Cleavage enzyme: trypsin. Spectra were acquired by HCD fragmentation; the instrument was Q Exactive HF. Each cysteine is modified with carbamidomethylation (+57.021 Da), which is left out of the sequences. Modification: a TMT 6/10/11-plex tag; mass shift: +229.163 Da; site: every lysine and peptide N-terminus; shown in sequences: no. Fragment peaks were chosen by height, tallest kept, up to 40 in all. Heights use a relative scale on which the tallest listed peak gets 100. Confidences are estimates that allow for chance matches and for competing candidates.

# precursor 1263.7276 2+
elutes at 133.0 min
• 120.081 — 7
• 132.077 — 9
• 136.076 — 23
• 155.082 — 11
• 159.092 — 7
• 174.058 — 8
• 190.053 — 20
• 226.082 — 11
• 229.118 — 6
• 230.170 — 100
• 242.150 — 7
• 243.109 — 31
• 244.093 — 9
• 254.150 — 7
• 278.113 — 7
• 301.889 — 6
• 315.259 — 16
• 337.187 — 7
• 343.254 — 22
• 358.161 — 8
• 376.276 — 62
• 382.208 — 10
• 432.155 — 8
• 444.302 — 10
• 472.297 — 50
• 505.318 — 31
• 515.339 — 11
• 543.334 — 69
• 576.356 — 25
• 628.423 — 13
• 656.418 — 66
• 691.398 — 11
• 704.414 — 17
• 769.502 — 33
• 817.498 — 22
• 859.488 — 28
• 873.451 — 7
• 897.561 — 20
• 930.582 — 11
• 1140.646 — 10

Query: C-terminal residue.
Lysine (K).

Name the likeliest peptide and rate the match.
LEALLQGGEVEEVILQAEK 99%

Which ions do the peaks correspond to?
  226.082 internal GGE-H2O
  229.118 internal EV
  230.170 intact tag
  242.150 internal LQ
  243.109 internal QGG
  244.093 internal GGE
  315.259 a1
  343.254 b1
  358.161 internal EVE
  376.276 y1
  444.302 a2
  472.297 b2
  505.318 y2
  515.339 a3
  543.334 b3
  576.356 y3
  628.423 a4
  656.418 b4
  704.414 y4
  769.502 b5
  817.498 y5
  897.561 b6
  930.582 y6
  1140.646 b9

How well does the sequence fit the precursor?
Compared with the calculated m/z (1263.7252), the error amounts to +1.9 ppm.

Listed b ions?
b1, b2, b3, b4, b5, b6 and b9.

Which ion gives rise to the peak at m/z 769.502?
The m/z 769.502 peak is b5, meaning the first 5 residues (LEALL), charge 1+.

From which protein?
NADH dehydrogenase [ubiquinone] 1 alpha subcomplex subunit 5 (Ndufa5, Q9CPP6), residues 68 to 86.